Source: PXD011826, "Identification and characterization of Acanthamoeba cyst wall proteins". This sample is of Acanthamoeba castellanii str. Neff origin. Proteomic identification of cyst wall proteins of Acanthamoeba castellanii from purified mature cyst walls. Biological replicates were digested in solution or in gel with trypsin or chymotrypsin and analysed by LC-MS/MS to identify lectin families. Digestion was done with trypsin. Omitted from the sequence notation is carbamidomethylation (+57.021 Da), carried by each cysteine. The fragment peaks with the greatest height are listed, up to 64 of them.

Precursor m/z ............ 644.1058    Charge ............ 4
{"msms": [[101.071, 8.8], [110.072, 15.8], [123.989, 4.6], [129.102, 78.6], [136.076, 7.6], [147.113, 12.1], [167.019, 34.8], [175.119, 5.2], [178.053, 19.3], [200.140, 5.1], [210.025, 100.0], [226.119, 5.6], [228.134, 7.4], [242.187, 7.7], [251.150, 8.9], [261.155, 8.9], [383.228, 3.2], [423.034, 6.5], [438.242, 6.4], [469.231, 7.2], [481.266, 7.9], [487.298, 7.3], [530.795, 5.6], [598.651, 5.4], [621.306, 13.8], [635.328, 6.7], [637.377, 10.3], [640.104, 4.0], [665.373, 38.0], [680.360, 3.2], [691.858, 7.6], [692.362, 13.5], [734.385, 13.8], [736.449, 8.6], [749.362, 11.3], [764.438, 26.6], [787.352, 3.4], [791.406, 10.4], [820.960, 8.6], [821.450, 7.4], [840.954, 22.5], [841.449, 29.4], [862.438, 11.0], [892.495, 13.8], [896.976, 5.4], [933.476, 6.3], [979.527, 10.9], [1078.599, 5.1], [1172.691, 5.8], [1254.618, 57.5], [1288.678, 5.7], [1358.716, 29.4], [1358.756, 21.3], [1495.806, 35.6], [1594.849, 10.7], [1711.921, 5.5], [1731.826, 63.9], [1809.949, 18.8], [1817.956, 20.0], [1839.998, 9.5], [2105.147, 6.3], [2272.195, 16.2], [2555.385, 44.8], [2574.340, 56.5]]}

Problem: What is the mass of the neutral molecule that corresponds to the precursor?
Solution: By the relation M = (m/z − 1.00728) × 4, M is 2572.394 Da.

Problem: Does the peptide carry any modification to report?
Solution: Nope.

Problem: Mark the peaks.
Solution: 147.113 -> y1, 261.155 -> y2, 621.306 -> y5, 734.385 -> y6, 862.438 -> y7, 933.476 -> y8, 1254.618 -> y11, 691.858 -> y12²⁺, 1495.806 -> y13, 1594.849 -> y14, 841.449 -> y15²⁺, 1809.949 -> y16, 200.140 -> b2, 438.242 -> b4, 665.373 -> b7, 764.438 -> b8, 892.495 -> b9, 979.527 -> b10, 1078.599 -> b11, 820.960 -> b16²⁺, 1711.921 -> b17, 1839.998 -> b18, 129.102 -> y1-H2O, 896.976 -> y16-NH3²⁺, 481.266 -> b10-H2O²⁺, 530.795 -> b11-H2O²⁺, 637.377 -> a7, 228.134 -> internal AGV, 101.071 -> Imm-Q, 110.072 -> Imm-H

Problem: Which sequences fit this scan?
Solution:
#1 KATHAGVVQSVLKPSHAQITCVNK (99%)

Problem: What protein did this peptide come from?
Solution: Cofilin/tropomyosin-type actin-binding protein (ACA1_362580, L8GFX9), residues 96 to 119.

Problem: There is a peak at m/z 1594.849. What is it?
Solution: Assignment for m/z 1594.849: y14, i.e. the last 14 residues (VLKPSHAQITCVNK), charge 1+.

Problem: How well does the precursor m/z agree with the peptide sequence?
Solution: m/z (calc) = 644.1050; error = +1.3 ppm.